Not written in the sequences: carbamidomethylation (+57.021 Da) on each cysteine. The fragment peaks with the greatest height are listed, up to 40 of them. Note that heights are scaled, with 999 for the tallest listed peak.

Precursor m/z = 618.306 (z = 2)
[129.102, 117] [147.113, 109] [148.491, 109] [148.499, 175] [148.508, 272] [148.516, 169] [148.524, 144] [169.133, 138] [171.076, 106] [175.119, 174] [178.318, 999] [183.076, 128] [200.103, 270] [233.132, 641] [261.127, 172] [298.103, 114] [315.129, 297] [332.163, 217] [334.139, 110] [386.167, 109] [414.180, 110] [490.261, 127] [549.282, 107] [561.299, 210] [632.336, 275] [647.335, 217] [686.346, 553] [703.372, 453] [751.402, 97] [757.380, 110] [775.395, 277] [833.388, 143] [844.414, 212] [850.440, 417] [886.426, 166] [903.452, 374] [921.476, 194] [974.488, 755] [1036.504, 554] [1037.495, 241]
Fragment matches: 147.113 = y1, 490.261 = y4, 561.299 = y5, 632.336 = y6, 703.372 = y7, 850.440 = y8, 921.476 = y9, 1036.504 = y10, 200.103 = b2, 315.129 = b3, 386.167 = b4, 129.102 = y1-H2O, 686.346 = y7-NH3, 183.076 = b2-NH3, 298.103 = b3-NH3, 334.139 = int. DAF
What it could be:
  AQDAFAAASQQK, probability 99%
Mods: none
Formula: C52H82N16O19
Theoretical neutral mass: 1234.5942 Da
Intensity explained: 40%
Cleavages seen: 8 of 11
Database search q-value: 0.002
Observed mass: 1234.597 Da
Cleavage: one end was not made by the enzyme
Order not fixed by the main ion series: A1-Q2, S9-Q11

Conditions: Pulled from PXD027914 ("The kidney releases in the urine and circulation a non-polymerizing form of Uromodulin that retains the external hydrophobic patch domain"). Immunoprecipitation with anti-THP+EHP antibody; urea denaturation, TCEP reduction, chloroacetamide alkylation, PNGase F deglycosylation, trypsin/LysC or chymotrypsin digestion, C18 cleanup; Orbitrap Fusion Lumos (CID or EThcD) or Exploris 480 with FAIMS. Experimental condition: organism: Homo sapiens; method: Orbitrap Fusion Lumos, trypsin digest, EThcD. Proteins were cut into peptides with trypsin. Acquired with HCD fragmentation.